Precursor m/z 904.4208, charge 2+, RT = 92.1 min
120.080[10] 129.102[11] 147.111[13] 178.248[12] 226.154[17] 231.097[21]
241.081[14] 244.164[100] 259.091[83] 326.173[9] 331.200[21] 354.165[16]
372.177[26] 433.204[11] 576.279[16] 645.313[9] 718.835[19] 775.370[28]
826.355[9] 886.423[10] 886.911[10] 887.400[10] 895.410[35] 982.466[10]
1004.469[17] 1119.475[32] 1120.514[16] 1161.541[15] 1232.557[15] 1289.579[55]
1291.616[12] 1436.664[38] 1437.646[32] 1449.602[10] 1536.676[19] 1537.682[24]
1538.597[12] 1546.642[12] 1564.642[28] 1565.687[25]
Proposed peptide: EEIFGLDTYAAGSTSPK with a sodium ion in place of a proton (+21.982 Da) (unlocalised)
Estimated probability: 0.90
Not ruled out: none
Neutral mass: 1806.827 Da
Fragment matches: {"y1": 147.11, "y2": 244.16, "y3": 331.20, "y10": 982.47, "y11": 1119.48, "y13++": 645.31, "y14": 1436.66, "y14++": 718.84, "y15++": 775.37, "b2": 259.09, "b3": 372.18, "b7": 826.36, "b11": 1232.56, "b12": 1289.58, "y1-H2O": 129.10, "y2-H2O": 226.15, "b2-H2O": 241.08, "b3-H2O": 354.17, "b15-H2O": 1546.64, "a2": 231.10, "parent-H2O++": 895.41, "immonium F": 120.08}

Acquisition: Conditions of this sample: organism: Saccharomyces cerevisiae. The peptides result from digestion with trypsin. Fragmented by HCD.